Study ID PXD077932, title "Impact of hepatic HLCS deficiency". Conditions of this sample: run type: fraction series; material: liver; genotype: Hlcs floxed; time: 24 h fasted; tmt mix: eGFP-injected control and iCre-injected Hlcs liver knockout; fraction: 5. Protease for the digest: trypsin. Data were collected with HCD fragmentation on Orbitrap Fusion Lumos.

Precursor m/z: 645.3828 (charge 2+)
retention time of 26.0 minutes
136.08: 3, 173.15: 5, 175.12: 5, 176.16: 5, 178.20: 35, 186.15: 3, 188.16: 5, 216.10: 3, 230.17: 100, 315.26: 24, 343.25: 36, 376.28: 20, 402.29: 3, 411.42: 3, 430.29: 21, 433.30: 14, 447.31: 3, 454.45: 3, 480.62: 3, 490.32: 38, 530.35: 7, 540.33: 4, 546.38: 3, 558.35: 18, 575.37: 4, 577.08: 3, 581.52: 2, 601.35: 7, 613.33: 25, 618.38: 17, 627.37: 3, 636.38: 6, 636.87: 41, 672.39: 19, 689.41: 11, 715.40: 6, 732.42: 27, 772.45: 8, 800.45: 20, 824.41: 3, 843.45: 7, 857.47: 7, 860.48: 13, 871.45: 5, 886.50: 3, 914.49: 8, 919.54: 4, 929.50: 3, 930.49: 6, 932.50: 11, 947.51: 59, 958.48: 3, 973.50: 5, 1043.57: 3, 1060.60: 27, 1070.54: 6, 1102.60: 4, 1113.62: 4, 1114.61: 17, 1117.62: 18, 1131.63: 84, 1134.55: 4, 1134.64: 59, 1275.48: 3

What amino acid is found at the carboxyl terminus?
Residue: lysine (K).

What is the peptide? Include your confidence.
[TMT6plex]-LSQNQGGK[TMT6plex]
Est. probability: 0.99

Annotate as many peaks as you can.
SQ internal = 216.10; whole tag = 230.17; a1 = 315.26; b1 = 343.25; y1 = 376.28; a2 = 402.29; b2 = 430.29; y2 = 433.30; y3 = 490.32; a3 = 530.35; b3-H2O = 540.33; b3 = 558.35; y4-NH3 = 601.35; y4 = 618.38; p-H2O^2 = 636.38; p-NH3^2 = 636.87; b4 = 672.39; y5-NH3 = 715.40; y5 = 732.42; a5 = 772.45; b5 = 800.45; y6-NH3 = 843.45; b6 = 857.47; y6 = 860.48; a7 = 886.50; b7 = 914.49; y7-H2O = 929.50; y7-NH3 = 930.49; y7 = 947.51

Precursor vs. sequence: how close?
Since the calculated m/z is 645.3825, the error works out to +0.4 ppm.

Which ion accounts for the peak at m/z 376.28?
mz=376.28; ion=y1; description=the last residue (K), charge 1+